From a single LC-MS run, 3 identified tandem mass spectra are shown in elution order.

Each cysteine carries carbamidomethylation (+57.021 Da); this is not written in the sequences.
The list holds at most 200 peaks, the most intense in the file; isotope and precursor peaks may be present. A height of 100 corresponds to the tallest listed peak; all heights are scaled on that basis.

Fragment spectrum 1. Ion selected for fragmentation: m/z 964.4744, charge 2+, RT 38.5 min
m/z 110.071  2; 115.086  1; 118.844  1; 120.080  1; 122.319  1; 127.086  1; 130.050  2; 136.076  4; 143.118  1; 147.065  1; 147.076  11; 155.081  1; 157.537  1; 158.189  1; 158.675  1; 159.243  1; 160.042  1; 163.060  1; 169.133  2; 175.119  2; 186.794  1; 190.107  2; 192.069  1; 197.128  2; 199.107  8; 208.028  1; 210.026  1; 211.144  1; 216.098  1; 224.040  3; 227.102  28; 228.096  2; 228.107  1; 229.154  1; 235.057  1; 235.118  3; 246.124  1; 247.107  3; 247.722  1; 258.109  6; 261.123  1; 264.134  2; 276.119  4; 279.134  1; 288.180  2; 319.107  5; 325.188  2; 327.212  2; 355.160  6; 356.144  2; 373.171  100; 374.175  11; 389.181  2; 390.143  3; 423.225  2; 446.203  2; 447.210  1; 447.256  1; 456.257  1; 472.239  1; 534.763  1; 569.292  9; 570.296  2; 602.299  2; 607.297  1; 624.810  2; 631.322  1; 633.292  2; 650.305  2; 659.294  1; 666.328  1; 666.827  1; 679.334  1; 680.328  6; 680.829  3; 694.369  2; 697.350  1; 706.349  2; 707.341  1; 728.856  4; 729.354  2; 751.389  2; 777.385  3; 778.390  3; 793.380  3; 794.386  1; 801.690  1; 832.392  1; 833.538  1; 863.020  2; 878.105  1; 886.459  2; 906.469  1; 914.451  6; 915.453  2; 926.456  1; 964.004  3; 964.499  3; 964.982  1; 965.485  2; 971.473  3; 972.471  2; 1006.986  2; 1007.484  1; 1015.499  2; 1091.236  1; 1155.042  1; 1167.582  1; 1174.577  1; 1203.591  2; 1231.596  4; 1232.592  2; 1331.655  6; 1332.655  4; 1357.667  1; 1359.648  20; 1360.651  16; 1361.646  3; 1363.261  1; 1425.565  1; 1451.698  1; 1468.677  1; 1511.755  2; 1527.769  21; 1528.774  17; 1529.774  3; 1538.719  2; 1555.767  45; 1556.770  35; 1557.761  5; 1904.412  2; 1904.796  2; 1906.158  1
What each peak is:
y1: 147.076
y2: 276.119
y3: 373.171
y4: 472.239
y5: 569.292
y6: 697.350
b3: 327.212
b6: 694.369
b7: 751.389
b8: 914.451
b9: 971.473
b10(2+): 534.763
b11: 1231.596
b12: 1359.648
b12(2+): 680.328
b13(2+): 728.856
b14: 1555.767
b14(2+): 778.390
y1-NH3: 130.050
y2-H2O: 258.109
y3-H2O: 355.160
y3-NH3: 356.144
y6-H2O: 679.334
b11-H2O(2+): 607.297
a2: 143.118
a8: 886.459
a11: 1203.591
a12: 1331.655
a14: 1527.769
int(GP-CO): 127.086
int(GP): 155.081
int(PV-CO): 169.133
int(PV): 197.128
int(PE-CO): 199.107
int(PE): 227.102
int(PY): 261.123
int(QPV): 325.188
int(PYQ): 389.181
int(PVPE): 423.225
int(GPYQ): 446.203
imm. F: 120.080
imm. Y: 136.076
int(PE) iso1: 228.107
y3 iso1: 374.175
int(GPYQ) iso1: 447.210
y5 iso1: 570.296
b12(2+) iso1: 680.829
b13(2+) iso1: 729.354
b8 iso1: 915.453
b9 iso1: 972.471
b11 iso1: 1232.592
a12 iso1: 1332.655
b12 iso1: 1360.651
b12 iso2: 1361.646
a14 iso1: 1528.774
a14 iso2: 1529.774
b14 iso1: 1556.770
b14 iso2: 1557.761
Rank 1: IGRFGYGYGPYQPVPEQ
Match probability: 0.99
Competing matches: none found
Calculated monoisotopic mass: 1926.9264 Da
Backbone bonds with an ion: 12 of 16
Neutral mass: 1926.934 Da
Cleavage: one end was not made by the enzyme
Residues whose order the peaks leave open: I1-R3, F4-Y6

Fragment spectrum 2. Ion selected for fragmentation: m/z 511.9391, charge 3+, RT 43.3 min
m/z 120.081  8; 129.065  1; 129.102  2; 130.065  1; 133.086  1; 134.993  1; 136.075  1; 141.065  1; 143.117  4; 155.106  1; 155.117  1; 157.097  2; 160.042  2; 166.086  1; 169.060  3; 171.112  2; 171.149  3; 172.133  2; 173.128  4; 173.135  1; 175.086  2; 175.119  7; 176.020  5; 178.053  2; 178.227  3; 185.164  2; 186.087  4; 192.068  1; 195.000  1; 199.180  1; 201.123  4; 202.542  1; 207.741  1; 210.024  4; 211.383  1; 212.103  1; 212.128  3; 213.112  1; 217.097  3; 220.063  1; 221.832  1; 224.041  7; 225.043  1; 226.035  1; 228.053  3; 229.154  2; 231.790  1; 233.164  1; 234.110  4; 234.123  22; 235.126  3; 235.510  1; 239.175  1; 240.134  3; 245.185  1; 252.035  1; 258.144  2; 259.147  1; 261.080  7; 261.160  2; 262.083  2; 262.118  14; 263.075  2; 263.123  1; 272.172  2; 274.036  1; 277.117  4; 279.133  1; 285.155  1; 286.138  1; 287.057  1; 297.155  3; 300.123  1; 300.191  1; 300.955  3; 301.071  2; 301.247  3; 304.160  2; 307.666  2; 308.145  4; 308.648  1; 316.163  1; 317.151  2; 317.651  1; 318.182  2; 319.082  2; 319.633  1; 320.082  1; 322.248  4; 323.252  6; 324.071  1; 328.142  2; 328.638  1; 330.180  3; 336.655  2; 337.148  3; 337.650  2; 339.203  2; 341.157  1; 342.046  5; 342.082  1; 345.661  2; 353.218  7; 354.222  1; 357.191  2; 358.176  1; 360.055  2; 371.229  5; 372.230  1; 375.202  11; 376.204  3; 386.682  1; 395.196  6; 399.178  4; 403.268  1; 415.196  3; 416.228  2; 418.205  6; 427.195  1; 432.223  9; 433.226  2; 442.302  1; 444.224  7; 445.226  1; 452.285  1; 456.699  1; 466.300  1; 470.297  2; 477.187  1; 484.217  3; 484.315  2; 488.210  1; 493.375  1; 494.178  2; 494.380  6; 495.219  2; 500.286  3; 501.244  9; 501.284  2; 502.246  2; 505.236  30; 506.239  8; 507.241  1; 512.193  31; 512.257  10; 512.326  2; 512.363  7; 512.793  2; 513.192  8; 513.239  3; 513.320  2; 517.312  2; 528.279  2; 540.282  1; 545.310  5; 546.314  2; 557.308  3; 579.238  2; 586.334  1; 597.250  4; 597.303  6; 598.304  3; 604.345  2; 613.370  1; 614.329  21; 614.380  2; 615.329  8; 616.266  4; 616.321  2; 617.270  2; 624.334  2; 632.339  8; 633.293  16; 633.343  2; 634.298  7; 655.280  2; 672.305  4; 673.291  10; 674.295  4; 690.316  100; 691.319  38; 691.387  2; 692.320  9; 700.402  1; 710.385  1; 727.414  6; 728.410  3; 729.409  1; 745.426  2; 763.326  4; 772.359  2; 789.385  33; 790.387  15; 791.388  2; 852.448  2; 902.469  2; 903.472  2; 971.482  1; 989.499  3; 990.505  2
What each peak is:
y1: 175.119
y2: 304.160
y3: 418.205
y4: 505.236
y5: 633.293
y5(2+): 317.151
y6: 690.316
y6(2+): 345.661
y7: 789.385
y7(2+): 395.196
y8: 902.469
y9: 989.499
y13(2+): 710.385
b2: 262.118
b3: 375.202
b4: 432.223
b5: 545.310
b6: 632.339
b7: 745.426
y4-NH3: 488.210
y5-NH3: 616.266
y5-H2O(2+): 308.145
y6-H2O: 672.305
y6-NH3: 673.291
y6-H2O(2+): 336.655
y6-NH3(2+): 337.148
y7-NH3: 772.359
y7-NH3(2+): 386.682
y9-H2O: 971.482
b3-H2O: 357.191
b3-NH3: 358.176
b4-NH3: 415.196
b5-NH3: 528.279
b6-H2O: 614.329
b7-H2O: 727.414
a2: 234.123
a5: 517.312
a6: 604.345
int(VG-CO): 129.102
int(LG-CO): 143.117
int(VG): 157.097
int(LG): 171.112
int(IS-CO): 173.128
int(GQ): 186.087
int(IS): 201.123
int(FL-CO): 233.164
int(GIS-H2O): 240.134
int(GIS): 258.144
int(FL): 261.160
int(VGQ): 285.155
int(SIV): 300.191
int(FLG): 318.182
int(LGIS): 371.229
imm. F: 120.081
a2 iso1: 235.126
b2 iso1: 263.123
y5-H2O(2+) iso1: 308.648
y5(2+) iso1: 317.651
y6-NH3(2+) iso1: 337.650
int(LGIS) iso1: 372.230
b3 iso1: 376.204
b4 iso1: 433.226
y4 iso1: 506.239
y4 iso2: 507.241
b5 iso1: 546.314
b6-H2O iso1: 615.329
y5-NH3 iso1: 617.270
b6 iso1: 633.343
y5 iso1: 634.298
y6-NH3 iso1: 674.295
y6 iso1: 691.319
y6 iso2: 692.320
b7-H2O iso1: 728.410
b7-H2O iso2: 729.409
y7 iso1: 790.387
y7 iso2: 791.388
y9 iso1: 990.505
Rank 1: NFLGISIVGQSNER
Match probability: 0.99
Competing matches: none found
Calculated monoisotopic mass: 1532.7947 Da
Backbone bonds with an ion: 13 of 13
Neutral mass: 1532.795 Da
Cleavage: one end was not made by the enzyme
Residues whose order the peaks leave open: none

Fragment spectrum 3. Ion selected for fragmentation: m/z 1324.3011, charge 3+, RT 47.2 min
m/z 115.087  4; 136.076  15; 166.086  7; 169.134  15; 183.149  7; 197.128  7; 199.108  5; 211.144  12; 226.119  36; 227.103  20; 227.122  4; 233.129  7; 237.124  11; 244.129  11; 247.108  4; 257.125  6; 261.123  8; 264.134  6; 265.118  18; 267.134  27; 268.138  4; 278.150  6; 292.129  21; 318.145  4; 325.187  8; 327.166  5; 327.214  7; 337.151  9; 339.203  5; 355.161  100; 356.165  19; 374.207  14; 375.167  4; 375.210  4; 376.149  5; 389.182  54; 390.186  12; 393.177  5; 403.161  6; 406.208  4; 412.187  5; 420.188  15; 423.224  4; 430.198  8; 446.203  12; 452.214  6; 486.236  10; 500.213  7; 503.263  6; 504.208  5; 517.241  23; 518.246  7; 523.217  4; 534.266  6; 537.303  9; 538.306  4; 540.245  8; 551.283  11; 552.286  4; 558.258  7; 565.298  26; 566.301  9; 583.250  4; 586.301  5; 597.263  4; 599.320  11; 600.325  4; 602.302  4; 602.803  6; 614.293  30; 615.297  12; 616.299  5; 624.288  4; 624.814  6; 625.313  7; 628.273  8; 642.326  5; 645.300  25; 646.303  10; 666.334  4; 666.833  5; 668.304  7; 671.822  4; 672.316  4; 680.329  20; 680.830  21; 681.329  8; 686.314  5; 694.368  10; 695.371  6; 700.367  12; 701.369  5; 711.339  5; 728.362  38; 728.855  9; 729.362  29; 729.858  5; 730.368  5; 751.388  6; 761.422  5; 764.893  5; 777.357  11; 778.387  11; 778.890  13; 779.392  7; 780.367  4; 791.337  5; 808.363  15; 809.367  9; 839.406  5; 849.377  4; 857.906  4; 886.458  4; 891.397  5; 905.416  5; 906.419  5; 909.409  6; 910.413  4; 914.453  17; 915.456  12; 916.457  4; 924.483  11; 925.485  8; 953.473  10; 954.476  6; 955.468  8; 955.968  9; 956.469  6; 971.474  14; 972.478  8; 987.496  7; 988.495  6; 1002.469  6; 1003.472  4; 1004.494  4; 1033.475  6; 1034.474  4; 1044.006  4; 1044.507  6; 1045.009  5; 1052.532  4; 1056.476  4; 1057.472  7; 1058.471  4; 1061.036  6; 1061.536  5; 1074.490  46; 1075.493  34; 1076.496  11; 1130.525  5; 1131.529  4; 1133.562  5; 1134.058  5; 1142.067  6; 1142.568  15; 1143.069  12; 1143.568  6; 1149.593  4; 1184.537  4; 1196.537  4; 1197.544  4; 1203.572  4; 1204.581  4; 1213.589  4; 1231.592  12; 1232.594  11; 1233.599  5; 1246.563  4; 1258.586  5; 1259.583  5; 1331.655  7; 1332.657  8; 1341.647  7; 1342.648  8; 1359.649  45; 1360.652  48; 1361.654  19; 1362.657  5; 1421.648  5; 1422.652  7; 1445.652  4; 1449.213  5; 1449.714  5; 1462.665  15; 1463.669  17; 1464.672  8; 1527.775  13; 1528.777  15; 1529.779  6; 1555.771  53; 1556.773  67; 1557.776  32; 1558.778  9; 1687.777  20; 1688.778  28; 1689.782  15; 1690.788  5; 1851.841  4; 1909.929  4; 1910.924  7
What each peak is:
y1: 166.086
y2: 267.134
y3: 430.198
y4: 558.258
y5: 686.314
y6: 849.377
y8: 1074.490
y11: 1462.665
y13: 1687.777
b3: 327.214
b6: 694.368
b7: 751.388
b8: 914.453
b9: 971.474
b9(2+): 486.236
b11: 1231.592
b12: 1359.649
b12(2+): 680.329
b13(2+): 728.855
b14: 1555.771
b14(2+): 778.387
b17: 1909.929
b17(2+): 955.468
b20(2+): 1142.067
y3-H2O: 412.187
y4-H2O: 540.245
y5-H2O: 668.304
y8-H2O: 1056.476
y8-NH3: 1057.472
y9-H2O: 1184.537
b11-H2O: 1213.589
b12-H2O: 1341.647
b12-NH3(2+): 671.822
b20-NH3(2+): 1133.562
a8: 886.458
a12: 1331.655
a14: 1527.775
int(YGP): 318.145
int(QPV): 325.187
int(PEQ-H2O): 337.151
int(QPL): 339.203
int(PEQ): 355.161
int(PLY): 374.207
int(GYGP): 375.167
int(PYQ): 389.182
int(QYT): 393.177
int(QYQ): 420.188
int(PVPE): 423.224
int(GPYQ): 446.203
int(PEQP): 452.214
int(QPYQ): 517.241
int(PVPEQ): 551.283
int(PEQPL): 565.298
int(YQQY): 583.250
int(PLYPQ): 599.320
int(PQPYQ): 614.293
int(PQYQQ): 645.300
int(PEQPLY): 728.362
int(PYQPQY): 777.357
int(PQYQQY): 808.363
imm. Y: 136.076
y2 iso1: 268.138
int(PEQ) iso1: 356.165
int(PLY) iso1: 375.210
int(PYQ) iso1: 390.186
int(QPYQ) iso1: 518.246
int(PVPEQ) iso1: 552.286
int(PEQPL) iso1: 566.301
int(PLYPQ) iso1: 600.325
int(PQPYQ) iso1: 615.297
int(PQPYQ) iso2: 616.299
int(PQYQQ) iso1: 646.303
b12(2+) iso1: 680.830
b12(2+) iso2: 681.329
b6 iso1: 695.371
b13(2+) iso1: 729.362
b13(2+) iso2: 729.858
b14(2+) iso1: 778.890
b14(2+) iso2: 779.392
int(PQYQQY) iso1: 809.367
b8 iso1: 915.456
b8 iso2: 916.457
b17(2+) iso1: 955.968
b17(2+) iso2: 956.469
b9 iso1: 972.478
y8-NH3 iso1: 1058.471
y8 iso1: 1075.493
y8 iso2: 1076.496
b20-NH3(2+) iso1: 1134.058
b20(2+) iso1: 1142.568
b20(2+) iso2: 1143.069
b20(2+) iso3: 1143.568
b11 iso1: 1232.594
b11 iso2: 1233.599
a12 iso1: 1332.657
b12-H2O iso1: 1342.648
b12 iso1: 1360.652
b12 iso2: 1361.654
b12 iso3: 1362.657
y11 iso1: 1463.669
y11 iso2: 1464.672
a14 iso1: 1528.777
a14 iso2: 1529.779
b14 iso1: 1556.773
b14 iso2: 1557.776
b14 iso3: 1558.778
y13 iso1: 1688.778
y13 iso2: 1689.782
y13 iso3: 1690.788
b17 iso1: 1910.924
Rank 1: IGRFGYGYGPYQPVPEQPLYPQPYQPQYQQYTF with an M+1 precursor
Match probability: 0.85
Competing matches: none found
Calculated monoisotopic mass: 3968.8839 Da
Backbone bonds with an ion: 19 of 32
Neutral mass: 3969.881 Da (M+1 peak)
Residues whose order the peaks leave open: I1-R3, F4-Y6, P10-Y11, P15-Q17, P18-Y20, P21-Q22, P23-Q25, P26-Q27

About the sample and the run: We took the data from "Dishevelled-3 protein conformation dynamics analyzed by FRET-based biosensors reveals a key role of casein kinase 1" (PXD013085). Species of origin: Homo sapiens. FLAG-DVL3 immunoprecipitation from HEK293, SDS-PAGE band excision, trypsin then chymotrypsin digestion; 1/10 analysed directly, rest TiO2 phosphopeptide-enriched; nanoLC C18 65 min gradient, Orbitrap Elite or Fusion Lumos, DDA HCD. Sample conditions: strain: HEK293; material: immunoprecipitated FLAG-DVL3 gel band from cells; genotype: FLAG-DVL3 overexpression; extract: in-gel trypsin/chymotrypsin digest, unenriched; method: nanoLC-MS/MS DDA HCD, 65 min gradient. Digestion was done with trypsin. Fragmentation = HCD.